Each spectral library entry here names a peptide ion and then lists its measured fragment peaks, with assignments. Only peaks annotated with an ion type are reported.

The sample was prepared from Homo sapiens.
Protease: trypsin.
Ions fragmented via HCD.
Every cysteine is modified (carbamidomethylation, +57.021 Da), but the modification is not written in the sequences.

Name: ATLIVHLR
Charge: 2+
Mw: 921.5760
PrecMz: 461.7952
No.,m/z,RelativeIntensity,label
1,524.330,999,y4
2,637.414,717,y5
3,268.165,402,b3-H2O
4,425.261,394,y3
5,750.498,352,y6
6,175.119,216,y1
7,199.180,188,int(LI-CO)
8,288.203,131,y2
9,145.097,127,a2
10,187.144,113,int(TL-CO)
11,350.218,103,int(IVH)
12,173.092,94,b2
13,237.134,92,int(VH)
14,319.210,90,y5^2
15,375.752,87,y6^2
16,262.669,85,y4^2
17,408.234,81,y3-NH3
18,110.072,73,immonium H
19,227.175,71,int(LI)
20,286.176,66,b3
21,215.139,62,int(TL)
22,155.081,58,b2-H2O
23,251.150,57,int(HL)
24,507.302,45,y4-NH3
25,620.387,33,y5-NH3
26,185.165,30,int(IV-CO)
27,371.265,26,a4
28,733.472,25,y6-NH3
29,271.176,24,y2-NH3
30,158.092,22,y1-NH3
31,213.159,20,int(IV)
32,197.128,20,int(TL-H2O)
33,328.223,19,int(TLI)
34,399.259,10,b4
Posterior probability: 99%